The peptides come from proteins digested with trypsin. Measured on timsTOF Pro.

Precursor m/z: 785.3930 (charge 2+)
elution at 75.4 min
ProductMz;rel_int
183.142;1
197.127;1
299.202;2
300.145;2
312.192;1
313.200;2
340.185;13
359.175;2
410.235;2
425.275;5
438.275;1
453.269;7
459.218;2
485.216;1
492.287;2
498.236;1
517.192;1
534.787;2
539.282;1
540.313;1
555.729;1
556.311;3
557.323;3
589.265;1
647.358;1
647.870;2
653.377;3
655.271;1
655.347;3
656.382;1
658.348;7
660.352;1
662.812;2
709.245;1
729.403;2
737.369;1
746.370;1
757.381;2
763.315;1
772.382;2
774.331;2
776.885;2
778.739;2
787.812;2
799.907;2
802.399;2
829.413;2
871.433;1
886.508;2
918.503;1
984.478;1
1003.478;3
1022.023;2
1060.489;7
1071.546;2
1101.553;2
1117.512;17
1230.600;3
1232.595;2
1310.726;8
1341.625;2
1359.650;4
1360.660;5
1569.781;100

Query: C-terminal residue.
The residue is lysine (K).

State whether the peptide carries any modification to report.
No reportable modification.

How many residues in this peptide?
Length: 15 residues.

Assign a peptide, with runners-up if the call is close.
PIEIGGSSGTDYFVK
Confidence: 99%

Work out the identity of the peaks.
- a3, 312.19
- b3, 340.19
- a4, 425.28
- b4, 453.27
- b5-H2O, 492.29
- y4-NH3, 539.28
- y4, 556.31
- y6, 772.38
- precursor-NH3++, 776.89
- y7, 829.41
- y9, 1003.48
- y10, 1060.49
- y11, 1117.51
- y12, 1230.60
- y13-H2O, 1341.63
- y13, 1359.65
- y13 isotope, 1360.66
- precursor, 1569.78

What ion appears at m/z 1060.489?
m/z 1060.489, ion y10, the last 10 residues (GSSGTDYFVK), charge 1+.

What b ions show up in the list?
b3 and b4.

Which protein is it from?
Membrane fusion protein, multidrug efflux system (SAMN05444388_104358, A0A1M5MYU6), residues 330 to 344.